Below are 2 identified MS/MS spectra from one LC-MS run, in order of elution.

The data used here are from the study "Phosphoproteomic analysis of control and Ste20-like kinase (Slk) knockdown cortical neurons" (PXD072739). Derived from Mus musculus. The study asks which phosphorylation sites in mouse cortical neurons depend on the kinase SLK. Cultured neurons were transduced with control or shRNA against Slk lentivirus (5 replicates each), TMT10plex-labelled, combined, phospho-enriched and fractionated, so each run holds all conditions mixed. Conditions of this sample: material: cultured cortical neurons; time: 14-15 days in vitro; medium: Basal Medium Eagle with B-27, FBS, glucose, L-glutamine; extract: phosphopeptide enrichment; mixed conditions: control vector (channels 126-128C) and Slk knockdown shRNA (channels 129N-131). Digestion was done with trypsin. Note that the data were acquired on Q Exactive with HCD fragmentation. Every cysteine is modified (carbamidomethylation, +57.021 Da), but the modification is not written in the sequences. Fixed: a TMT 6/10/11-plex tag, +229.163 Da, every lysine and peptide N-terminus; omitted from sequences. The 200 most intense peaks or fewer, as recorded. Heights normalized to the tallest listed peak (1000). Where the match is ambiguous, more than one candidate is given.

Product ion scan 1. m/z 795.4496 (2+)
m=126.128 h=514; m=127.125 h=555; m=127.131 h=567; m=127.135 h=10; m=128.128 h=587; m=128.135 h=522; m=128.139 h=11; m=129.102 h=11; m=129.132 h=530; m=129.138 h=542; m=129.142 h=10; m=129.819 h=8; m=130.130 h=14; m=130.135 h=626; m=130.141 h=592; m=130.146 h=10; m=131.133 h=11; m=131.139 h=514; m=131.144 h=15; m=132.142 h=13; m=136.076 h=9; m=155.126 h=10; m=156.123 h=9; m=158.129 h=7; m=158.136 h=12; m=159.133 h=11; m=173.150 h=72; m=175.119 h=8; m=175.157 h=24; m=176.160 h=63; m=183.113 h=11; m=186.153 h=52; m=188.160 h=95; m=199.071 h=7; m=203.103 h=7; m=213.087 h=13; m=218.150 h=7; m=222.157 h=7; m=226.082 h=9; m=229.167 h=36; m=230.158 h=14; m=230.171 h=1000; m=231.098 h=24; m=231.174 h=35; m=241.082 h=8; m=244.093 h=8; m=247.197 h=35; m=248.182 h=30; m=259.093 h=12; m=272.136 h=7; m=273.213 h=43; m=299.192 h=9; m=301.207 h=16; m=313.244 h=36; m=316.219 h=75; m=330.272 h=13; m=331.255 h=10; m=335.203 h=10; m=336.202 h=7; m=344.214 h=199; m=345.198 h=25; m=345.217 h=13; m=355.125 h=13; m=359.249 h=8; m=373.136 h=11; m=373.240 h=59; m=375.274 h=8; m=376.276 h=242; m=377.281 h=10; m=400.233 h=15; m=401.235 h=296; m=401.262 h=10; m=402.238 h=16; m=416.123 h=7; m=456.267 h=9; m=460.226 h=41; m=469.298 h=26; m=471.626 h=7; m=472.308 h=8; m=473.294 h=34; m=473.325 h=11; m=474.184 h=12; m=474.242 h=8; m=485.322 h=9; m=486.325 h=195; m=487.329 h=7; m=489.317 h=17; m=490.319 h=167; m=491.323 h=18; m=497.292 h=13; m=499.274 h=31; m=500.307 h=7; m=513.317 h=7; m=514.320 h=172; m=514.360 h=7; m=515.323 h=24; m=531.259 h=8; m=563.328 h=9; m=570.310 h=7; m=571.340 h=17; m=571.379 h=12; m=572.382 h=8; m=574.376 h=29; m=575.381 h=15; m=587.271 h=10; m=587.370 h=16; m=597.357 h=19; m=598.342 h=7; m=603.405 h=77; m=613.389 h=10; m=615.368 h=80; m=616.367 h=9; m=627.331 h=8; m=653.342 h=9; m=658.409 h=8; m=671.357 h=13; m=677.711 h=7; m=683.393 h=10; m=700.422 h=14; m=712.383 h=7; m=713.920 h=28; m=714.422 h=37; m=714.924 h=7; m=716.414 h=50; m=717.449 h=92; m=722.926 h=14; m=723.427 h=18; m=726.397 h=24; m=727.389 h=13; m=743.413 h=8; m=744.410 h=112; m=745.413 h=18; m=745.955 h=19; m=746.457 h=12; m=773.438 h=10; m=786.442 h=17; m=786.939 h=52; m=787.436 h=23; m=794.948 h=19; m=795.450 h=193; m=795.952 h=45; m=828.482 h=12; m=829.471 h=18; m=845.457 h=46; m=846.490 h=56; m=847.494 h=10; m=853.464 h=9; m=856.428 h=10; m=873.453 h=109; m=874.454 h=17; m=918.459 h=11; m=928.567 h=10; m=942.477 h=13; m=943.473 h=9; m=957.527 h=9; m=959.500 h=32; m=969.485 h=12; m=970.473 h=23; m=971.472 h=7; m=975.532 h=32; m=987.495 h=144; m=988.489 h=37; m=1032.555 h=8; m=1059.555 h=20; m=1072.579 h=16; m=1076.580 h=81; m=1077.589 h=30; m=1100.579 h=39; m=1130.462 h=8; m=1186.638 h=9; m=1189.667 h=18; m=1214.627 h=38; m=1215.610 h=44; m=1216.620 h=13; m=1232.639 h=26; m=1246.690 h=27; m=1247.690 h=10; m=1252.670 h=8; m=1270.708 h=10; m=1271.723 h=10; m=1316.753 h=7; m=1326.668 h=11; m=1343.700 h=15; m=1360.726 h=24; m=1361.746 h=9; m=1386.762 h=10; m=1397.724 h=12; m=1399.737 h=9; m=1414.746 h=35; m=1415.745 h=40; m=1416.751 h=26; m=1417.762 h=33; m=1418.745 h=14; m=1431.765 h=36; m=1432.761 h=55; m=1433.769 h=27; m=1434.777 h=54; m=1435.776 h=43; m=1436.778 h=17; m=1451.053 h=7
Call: NGITEENLNK
ID confidence: very high, 99%
Mods: only the fixed ones | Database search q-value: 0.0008 | Protein: Syntaxin-binding protein 1 (Stxbp1, O08599) | Species: Mus musculus
What each peak is: 126.128 = tag reporter; 127.125 = tag reporter; 127.131 = tag reporter; 127.135 = tag reporter; 128.128 = tag reporter; 128.135 = tag reporter; 128.139 = tag reporter; 129.132 = tag reporter; 129.138 = tag reporter; 129.142 = tag reporter; 130.130 = tag reporter; 130.135 = tag reporter; 130.141 = tag reporter; 130.146 = tag reporter; 131.133 = tag reporter; 131.139 = tag reporter; 131.144 = tag reporter; 132.142 = tag reporter 13C; 203.103 = int. TE-CO; 213.087 = int. TE-H2O; 226.082 = int. EN-H2O; 230.171 = tag ion; 231.098 = int. TE; 231.174 = tag ion 13C; 241.082 = int. EE-H2O; 244.093 = int. EN; 259.093 = int. EE; 316.219 = a1; 344.214 = b1; 345.217 = b1 13C; 355.125 = int. EEN-H2O; 359.249 = y1-NH3; 373.136 = int. EEN; 373.240 = a2; 376.276 = y1; 377.281 = y1 13C; 401.235 = b2; 402.238 = b2 13C; 472.308 = y2-H2O; 473.294 = y2-NH3; 474.184 = int. TEEN; 486.325 = a3; 487.329 = a3 13C; 490.319 = y2; 491.323 = y2 13C; 497.292 = b3-NH3; 514.320 = b3; 515.323 = b3 13C; 587.370 = a4; 597.357 = b4-H2O; 598.342 = b4-NH3; 603.405 = y3; 615.368 = b4; 616.367 = b4 13C; 700.422 = y4-NH3; 716.414 = a5; 717.449 = y4; 726.397 = b5-H2O; 727.389 = b5-NH3; 744.410 = b5; 745.413 = b5 13C; 786.442 = parent-H2O²⁺; 786.939 = parent-NH3²⁺; 787.436 = parent-NH3²⁺ 13C; 795.450 = parent²⁺; 795.952 = parent²⁺ 13C; 828.482 = y5-H2O; 829.471 = y5-NH3; 845.457 = a6; 846.490 = y5; 847.494 = y5 13C; 856.428 = b6-NH3; 873.453 = b6; 874.454 = b6 13C; 957.527 = y6-H2O; 959.500 = a7; 969.485 = b7-H2O; 970.473 = b7-NH3; 971.472 = b7-NH3 13C; 975.532 = y6; 987.495 = b7; 1059.555 = y7-NH3; 1072.579 = a8; 1076.580 = y7; 1077.589 = y7 13C; 1100.579 = b8; 1189.667 = y8; 1214.627 = b9; 1246.690 = y9; 1247.690 = y9 13C

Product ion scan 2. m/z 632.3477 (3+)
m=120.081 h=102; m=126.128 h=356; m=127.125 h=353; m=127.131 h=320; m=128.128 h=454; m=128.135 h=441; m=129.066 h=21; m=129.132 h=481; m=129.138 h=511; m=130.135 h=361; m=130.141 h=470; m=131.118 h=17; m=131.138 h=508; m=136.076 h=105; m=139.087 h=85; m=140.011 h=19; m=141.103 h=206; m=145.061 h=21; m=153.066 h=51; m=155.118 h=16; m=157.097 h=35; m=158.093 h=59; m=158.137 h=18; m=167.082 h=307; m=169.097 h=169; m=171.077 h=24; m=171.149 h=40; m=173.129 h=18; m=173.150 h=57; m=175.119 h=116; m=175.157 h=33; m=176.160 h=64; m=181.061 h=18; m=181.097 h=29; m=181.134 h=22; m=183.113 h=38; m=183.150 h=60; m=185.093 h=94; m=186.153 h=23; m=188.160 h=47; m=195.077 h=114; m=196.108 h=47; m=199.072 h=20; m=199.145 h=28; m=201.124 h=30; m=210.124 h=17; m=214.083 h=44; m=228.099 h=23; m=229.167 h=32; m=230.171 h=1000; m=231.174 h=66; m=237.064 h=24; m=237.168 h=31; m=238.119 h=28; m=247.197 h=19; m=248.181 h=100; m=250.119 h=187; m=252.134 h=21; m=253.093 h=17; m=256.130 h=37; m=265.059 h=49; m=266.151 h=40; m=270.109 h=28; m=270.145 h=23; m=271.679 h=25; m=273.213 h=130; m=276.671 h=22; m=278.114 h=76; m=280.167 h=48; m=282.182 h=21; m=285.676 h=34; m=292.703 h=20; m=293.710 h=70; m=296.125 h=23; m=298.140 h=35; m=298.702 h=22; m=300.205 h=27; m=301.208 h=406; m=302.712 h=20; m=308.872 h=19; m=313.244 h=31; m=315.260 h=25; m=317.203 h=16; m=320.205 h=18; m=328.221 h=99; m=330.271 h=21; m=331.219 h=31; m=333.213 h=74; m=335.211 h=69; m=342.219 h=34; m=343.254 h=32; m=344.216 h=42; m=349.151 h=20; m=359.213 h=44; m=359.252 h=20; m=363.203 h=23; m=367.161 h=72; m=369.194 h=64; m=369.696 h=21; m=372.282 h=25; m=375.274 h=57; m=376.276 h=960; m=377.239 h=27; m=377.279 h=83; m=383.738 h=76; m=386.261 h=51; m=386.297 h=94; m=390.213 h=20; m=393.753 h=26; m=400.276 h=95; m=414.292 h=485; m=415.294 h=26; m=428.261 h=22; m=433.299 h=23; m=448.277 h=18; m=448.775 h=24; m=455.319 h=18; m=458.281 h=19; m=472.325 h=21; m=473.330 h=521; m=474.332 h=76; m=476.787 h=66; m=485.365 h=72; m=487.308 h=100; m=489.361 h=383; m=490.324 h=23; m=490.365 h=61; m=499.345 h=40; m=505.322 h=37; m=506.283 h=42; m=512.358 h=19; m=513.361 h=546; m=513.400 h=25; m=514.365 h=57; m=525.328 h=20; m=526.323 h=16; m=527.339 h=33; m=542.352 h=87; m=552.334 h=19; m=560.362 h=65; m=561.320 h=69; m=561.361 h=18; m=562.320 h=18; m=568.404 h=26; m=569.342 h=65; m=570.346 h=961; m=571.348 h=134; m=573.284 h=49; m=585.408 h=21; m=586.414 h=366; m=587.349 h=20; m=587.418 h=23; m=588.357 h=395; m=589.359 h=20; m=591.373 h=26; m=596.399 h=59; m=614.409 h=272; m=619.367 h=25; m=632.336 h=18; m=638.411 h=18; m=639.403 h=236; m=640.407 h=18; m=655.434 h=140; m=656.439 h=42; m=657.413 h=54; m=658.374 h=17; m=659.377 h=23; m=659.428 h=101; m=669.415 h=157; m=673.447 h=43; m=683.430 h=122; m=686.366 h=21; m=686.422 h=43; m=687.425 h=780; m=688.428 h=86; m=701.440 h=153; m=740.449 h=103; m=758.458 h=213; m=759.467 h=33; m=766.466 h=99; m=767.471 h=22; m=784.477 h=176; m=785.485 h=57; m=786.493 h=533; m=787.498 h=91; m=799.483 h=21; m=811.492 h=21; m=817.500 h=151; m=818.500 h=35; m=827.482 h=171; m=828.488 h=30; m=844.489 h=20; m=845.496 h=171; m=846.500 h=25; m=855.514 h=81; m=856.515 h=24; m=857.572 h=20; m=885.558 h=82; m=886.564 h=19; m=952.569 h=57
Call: ALVTSGSPAES(+79.97)PLK
ID confidence: very high, 99%
Mods: phosphorylation on S11 | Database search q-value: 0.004 | Protein: Capping protein inhibiting regulator of actin like (Cracdl, E9Q3M9) | Species: Mus musculus
What each peak is: 126.128 = tag reporter; 127.125 = tag reporter; 127.131 = tag reporter; 128.128 = tag reporter; 128.135 = tag reporter; 129.132 = tag reporter; 129.138 = tag reporter; 130.135 = tag reporter; 130.141 = tag reporter; 131.138 = tag reporter; 230.171 = tag ion; 231.174 = tag ion 13C; 238.119 = int. SPA-H2O; 256.130 = int. SPA; 273.213 = a1; 293.710 = y3²⁺; 298.140 = int. PAE; 301.208 = b1; 328.221 = y4-H3PO4²⁺; 359.252 = y1-NH3; 376.276 = y1; 377.279 = y1 13C; 386.297 = a2; 414.292 = b2; 415.294 = b2 13C; 428.261 = y6-H3PO4²⁺; 476.787 = y7-H3PO4²⁺; 485.365 = a3; 489.361 = y2; 490.365 = y2 13C; 513.361 = b3; 514.365 = b3 13C; 568.404 = y3-H2O; 586.414 = y3; 587.418 = y3 13C; 596.399 = b4-H2O; 614.409 = b4; 655.434 = y4-H3PO4; 656.439 = y4-H3PO4 13C; 673.447 = a5; 683.430 = b5-H2O; 701.440 = b5; 740.449 = b6-H2O; 758.458 = b6; 759.467 = b6 13C; 784.477 = y5-H3PO4; 785.485 = y5-H3PO4 13C; 817.500 = a7; 818.500 = a7 13C; 827.482 = b7-H2O; 828.488 = b7-H2O 13C; 845.496 = b7; 846.500 = b7 13C; 855.514 = y6-H3PO4; 856.515 = y6-H3PO4 13C; 952.569 = y7-H3PO4